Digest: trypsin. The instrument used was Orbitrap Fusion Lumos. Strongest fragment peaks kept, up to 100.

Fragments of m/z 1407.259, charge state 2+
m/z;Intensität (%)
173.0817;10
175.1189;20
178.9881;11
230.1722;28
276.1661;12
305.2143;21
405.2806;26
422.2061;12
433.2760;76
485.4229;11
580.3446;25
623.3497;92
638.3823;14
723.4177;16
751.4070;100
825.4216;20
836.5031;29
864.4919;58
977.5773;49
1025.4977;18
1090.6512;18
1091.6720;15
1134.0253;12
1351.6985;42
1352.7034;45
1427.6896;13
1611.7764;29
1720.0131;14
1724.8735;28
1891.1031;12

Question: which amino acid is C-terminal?
Arginine, symbol R.

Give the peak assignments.
| m/z | ion |
|---|---|
| 175.1189 | y1 +R |
| 276.1661 | y2 +T |
| 623.3497 | y5 +LAY |
| 825.4216 | y7 +SD |
| 1025.4977 | y9 +AE |
| 1351.6985 | y12 +VNL |
| 433.2760 | b1 +(tmtpro)-Q |
| 580.3446 | b2 +F |
| 751.4070 | b4 +GN |
| 864.4919 | b5 +I |
| 977.5773 | b6 +L |
| 1090.6512 | b7 +I |
| 422.2061 | y3-17 |
| 405.2806 | a1 |
| 723.4177 | a4 |
| 836.5031 | a5 |
| 305.2143 | cleaved tag |
| 1352.7034 | y12 isotope |

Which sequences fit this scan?
#1 (tmtpro)-QFGNILILSGDVNLAESDLAYTR (confidence 0.99)

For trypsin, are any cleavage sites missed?
Zero.

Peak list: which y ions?
y1, y2, y5, y7, y9 and y12.